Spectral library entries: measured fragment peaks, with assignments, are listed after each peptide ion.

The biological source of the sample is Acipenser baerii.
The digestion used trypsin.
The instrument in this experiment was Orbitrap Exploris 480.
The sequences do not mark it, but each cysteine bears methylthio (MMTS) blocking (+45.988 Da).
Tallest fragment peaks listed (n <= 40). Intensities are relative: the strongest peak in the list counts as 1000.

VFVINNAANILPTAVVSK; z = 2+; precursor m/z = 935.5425
120.081:86 F immonium
147.112:43 y1
219.149:258 a2
229.085:44
234.145:117 y2
247.144:736 b2
270.151:50
300.137:85
325.178:48
333.214:152 y3
346.212:398 b3
369.212:141 int(PTAV)
371.163:52
416.185:48
432.276:99
468.269:117
482.298:56
503.320:59 y5
518.209:135
555.318:45 int(PTAVVS)
581.312:89
598.293:70
670.357:77 b6-NH3
683.405:52 y7-H2O
694.346:82
701.419:1000 y7
711.380:60
741.393:75 b7-NH3
758.419:62 b7
814.504:460 y8
875.342:115
927.592:145 y9
1041.630:279 y10
1056.584:77 b10
1112.667:426 y11
1183.705:203 y12
1297.748:179 y13
1394.756:62 y14-NH3
1411.789:288 y14
1524.871:100 y15
Conf.: confident, 99%

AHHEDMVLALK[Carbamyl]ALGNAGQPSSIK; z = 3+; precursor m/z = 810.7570
129.100:150
147.111:84 y1
253.166:435
282.180:127
312.119:74
356.227:59 int(ALK[Carbamyl])
383.194:112
411.187:154
531.315:606 y5
625.290:74
646.353:112
652.296:65
716.395:233 y7
721.272:128 b6
787.432:139 y8
802.453:132
820.341:330 b7
866.401:69
901.474:173 y9
933.426:523 b8
941.472:87 y10-NH3
951.439:247
958.496:648 y10
1004.463:1000 b9
1022.478:185
1071.582:295 y11
1117.549:524 b10
1123.527:135
1134.573:306
1142.615:302 y12
1174.543:71
1210.554:275
1228.589:193
1245.631:60
1267.640:94
1271.620:171 b11-NH3
1288.654:113 b11
1316.695:59
1342.659:83 b12-NH3
1359.685:84 b12
Conf.: fairly confident, 90%